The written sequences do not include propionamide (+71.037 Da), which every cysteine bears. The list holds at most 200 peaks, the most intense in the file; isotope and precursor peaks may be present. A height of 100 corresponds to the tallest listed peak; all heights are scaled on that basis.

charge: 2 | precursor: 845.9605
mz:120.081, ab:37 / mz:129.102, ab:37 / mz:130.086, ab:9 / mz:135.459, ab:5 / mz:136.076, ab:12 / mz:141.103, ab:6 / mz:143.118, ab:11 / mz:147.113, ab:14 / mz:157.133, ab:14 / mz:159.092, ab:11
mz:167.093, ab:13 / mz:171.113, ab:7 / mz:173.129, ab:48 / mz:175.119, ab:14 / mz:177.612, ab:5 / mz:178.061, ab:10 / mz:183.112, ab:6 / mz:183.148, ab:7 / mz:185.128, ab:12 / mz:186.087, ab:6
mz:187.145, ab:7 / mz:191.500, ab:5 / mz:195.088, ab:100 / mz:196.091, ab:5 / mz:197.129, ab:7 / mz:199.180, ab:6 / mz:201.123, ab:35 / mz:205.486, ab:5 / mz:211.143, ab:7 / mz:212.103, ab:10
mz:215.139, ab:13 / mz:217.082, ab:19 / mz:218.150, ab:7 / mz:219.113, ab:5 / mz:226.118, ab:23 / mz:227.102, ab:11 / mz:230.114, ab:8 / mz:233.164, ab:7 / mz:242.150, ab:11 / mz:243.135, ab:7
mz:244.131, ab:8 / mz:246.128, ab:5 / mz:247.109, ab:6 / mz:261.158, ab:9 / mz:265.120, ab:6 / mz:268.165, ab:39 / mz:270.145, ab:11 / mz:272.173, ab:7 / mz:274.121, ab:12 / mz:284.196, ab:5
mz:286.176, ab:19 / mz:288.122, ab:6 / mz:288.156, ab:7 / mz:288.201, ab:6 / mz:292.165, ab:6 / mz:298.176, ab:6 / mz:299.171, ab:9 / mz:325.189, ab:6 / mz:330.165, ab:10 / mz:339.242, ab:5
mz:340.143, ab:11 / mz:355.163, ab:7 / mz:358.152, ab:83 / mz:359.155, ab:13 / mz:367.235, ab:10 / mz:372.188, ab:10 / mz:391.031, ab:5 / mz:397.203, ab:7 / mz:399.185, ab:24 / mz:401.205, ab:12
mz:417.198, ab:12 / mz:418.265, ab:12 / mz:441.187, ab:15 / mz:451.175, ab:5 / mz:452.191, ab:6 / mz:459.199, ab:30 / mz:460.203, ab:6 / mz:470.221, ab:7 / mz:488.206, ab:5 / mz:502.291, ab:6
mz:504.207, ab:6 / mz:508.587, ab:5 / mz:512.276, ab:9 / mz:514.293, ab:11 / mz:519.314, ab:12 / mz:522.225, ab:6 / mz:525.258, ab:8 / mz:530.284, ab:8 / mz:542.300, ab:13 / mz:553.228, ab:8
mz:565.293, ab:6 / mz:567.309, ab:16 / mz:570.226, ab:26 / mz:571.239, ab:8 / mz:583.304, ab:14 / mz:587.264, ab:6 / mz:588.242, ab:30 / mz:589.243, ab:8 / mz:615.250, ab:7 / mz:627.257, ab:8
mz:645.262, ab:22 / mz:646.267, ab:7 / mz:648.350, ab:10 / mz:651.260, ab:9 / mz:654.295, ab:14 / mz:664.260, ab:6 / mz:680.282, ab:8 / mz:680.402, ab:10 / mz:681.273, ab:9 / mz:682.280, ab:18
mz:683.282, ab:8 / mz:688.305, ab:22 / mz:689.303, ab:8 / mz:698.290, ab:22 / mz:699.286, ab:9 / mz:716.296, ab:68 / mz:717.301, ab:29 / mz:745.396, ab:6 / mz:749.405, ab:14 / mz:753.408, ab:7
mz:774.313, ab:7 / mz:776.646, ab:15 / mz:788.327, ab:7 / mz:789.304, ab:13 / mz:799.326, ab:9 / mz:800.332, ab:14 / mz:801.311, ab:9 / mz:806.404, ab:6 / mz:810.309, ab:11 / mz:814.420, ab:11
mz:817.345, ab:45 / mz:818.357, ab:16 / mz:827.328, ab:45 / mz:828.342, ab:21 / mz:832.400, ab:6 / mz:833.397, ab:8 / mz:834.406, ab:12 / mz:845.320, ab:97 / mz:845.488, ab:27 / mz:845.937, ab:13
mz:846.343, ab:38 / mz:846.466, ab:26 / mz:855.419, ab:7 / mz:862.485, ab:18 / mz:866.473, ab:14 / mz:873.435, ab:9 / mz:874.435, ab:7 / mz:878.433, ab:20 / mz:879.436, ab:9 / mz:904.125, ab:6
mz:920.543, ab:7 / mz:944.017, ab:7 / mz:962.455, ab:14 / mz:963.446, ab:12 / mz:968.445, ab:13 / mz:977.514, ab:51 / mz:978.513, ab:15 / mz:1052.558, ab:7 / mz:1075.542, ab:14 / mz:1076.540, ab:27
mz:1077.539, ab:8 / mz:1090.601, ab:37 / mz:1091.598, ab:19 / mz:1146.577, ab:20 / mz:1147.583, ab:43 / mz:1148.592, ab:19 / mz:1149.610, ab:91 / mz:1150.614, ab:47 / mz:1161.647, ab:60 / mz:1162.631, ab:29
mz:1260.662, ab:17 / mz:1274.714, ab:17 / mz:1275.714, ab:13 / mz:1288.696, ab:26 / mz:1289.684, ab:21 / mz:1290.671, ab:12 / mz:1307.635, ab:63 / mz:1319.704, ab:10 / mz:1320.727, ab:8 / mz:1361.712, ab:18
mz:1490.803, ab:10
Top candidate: SLSEIAIDLTETGTLK, probability 0.99
Modifications: none
Chemical formula: C73H127N17O28
Calculated mass: 1689.9036 Da
Mass error: +1.7 ppm
Bond coverage: 12 of 15
Protein: FERM domain-containing protein 4A (FRMD4A, Q9P2Q2)
Location: 333-348
Protein's organism: Homo sapiens
Observed mass: 1689.906 Da
Order taken from the database: S1-L2, G13-L15
Marked peaks: y(11) at 1161.647, y(9) at 977.514, a(2) at 173.129, y(1)-H2O at 129.102, y(10) at 1090.601, b(2) at 201.123, b(4)-H2O at 399.185, y(10) isotope at 1091.598, y(8) at 862.485, y(12) at 1274.714, y(9) isotope at 978.513, b(6)-H2O at 583.304, y(1) at 147.113, y(7) at 749.405, y(12) isotope at 1275.714, SEIA internal at 401.205, y(4) at 418.265, b(4) at 417.198, y(5) at 519.314, b(3)-H2O at 270.145, y(6) at 648.350, LSE internal at 330.165, y(14) at 1490.803, b(5)-H2O at 512.276, y(1)-NH3 at 130.086, b(5) at 530.284, b(3) at 288.156, b(2)-H2O at 183.112, y(5)-NH3 at 502.291

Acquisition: Sample origin: Homo sapiens. The digest was prepared with trypsin. Spectra were acquired by HCD fragmentation; the instrument was Q Exactive HF.